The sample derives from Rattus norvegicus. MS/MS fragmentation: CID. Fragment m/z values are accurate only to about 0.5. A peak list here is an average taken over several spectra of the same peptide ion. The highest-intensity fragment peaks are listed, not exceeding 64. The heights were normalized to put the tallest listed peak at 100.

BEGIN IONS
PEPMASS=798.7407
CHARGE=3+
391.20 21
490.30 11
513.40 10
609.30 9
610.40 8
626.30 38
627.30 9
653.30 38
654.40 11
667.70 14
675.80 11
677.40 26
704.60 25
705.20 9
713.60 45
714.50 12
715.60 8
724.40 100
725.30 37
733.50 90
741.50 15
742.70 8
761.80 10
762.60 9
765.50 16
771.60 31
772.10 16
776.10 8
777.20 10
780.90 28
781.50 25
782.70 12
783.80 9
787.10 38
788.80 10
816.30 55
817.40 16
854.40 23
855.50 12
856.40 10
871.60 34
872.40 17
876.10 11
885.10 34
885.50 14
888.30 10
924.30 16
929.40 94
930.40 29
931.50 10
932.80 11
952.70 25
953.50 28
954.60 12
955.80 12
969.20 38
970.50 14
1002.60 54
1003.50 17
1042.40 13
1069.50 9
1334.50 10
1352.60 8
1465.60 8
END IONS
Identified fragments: 391.20 y3 +DEK, 490.30 y4 +V, 653.30 y5 +Y, 816.30 y6 +Y, 929.40 y7 +I, 1042.40 y8 +L, 713.60 y12++, 885.10 y15++ +DLD, 854.40 b8, 1352.60 b13, 1465.60 b14 +L, 733.50 b14++, 871.60 b16++ +IY, 1002.60 b18++ +YV, 761.80 y13-H2O++, 609.30 b6-NH3, 724.40 b14-H2O++, 780.90 b15-H2O++, 626.30 b6 or b12++, 654.40 y5 13C, 817.40 y6 13C, 855.50 b8 13C, 930.40 y7 13C
Hits:
1. VNGELLDLDPGQTLIYYVDEK [99%]
Monoisotopic mass: 2393.2002 Da
Share of listed intensity explained: 55%
Bonds covered: 9 of 20
Order not shown by the fragments: V1-L6, D7-L8, P10-T13, D19-K21